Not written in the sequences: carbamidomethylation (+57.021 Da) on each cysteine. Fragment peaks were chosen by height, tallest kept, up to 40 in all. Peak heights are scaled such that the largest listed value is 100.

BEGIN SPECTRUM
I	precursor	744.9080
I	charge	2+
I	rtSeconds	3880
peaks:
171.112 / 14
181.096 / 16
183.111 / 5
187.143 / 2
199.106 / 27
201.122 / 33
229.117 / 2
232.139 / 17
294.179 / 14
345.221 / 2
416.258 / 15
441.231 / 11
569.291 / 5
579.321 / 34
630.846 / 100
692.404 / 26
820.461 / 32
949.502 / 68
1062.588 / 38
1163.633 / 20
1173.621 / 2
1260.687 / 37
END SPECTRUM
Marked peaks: internal LG (171.112), internal PT-H2O (181.096), internal PT (199.106), a_2+ (201.122), b_2+ (229.117), y_2+ (232.139), y_3+ (345.221), y_4+ (416.258), internal PTIE (441.231), internal PTIEQ (569.291), y_5+ (579.321), y_11++ (630.846), y_6+ (692.404), y_7+ (820.461), y_8+ (949.502), y_9+ (1062.588), y_10+ (1163.633), y_11+ (1260.687)
Candidates: {"EVPTIEQLYALGR": "99%"}
Modified residues: none; Calculated monoisotopic mass: 1487.7984 Da; Explained intensity: 96%; Bond coverage: 10 of 12; Observed mass: 1487.801 Da

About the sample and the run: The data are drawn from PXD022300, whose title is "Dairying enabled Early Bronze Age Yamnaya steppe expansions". The sample: organism: Homo sapiens; material: dental calculus (ancient). The enzyme used for digestion was trypsin. Spectra were acquired on Q Exactive HF.